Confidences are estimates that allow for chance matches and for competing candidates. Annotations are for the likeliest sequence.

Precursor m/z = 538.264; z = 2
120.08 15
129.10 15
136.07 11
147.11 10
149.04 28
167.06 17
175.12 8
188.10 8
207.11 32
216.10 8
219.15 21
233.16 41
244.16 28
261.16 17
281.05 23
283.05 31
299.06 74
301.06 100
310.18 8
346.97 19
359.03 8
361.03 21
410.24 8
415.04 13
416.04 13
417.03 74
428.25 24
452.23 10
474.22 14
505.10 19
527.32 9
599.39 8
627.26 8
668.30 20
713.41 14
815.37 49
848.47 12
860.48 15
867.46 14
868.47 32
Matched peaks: 175.12 -> y_1 +R | 452.23 -> y_3 +YN | 668.30 -> y_5 +TD | 815.37 -> y_6 +F | 261.16 -> b_2 +FL | 233.16 -> a_2 | 120.08 -> imm F | 136.07 -> imm Y
Leading candidate: FLFTDYNR, probability 0.98
PTMs: none; Formula: C51H70N12O14; Share of listed intensity explained: 19%; Precursor neutral mass: 1074.513 Da

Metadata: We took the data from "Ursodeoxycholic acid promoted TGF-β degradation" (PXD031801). Source organism: Mus musculus. The protease used was trypsin. Fragment spectra were generated by HCD and measured on Orbitrap Fusion Lumos.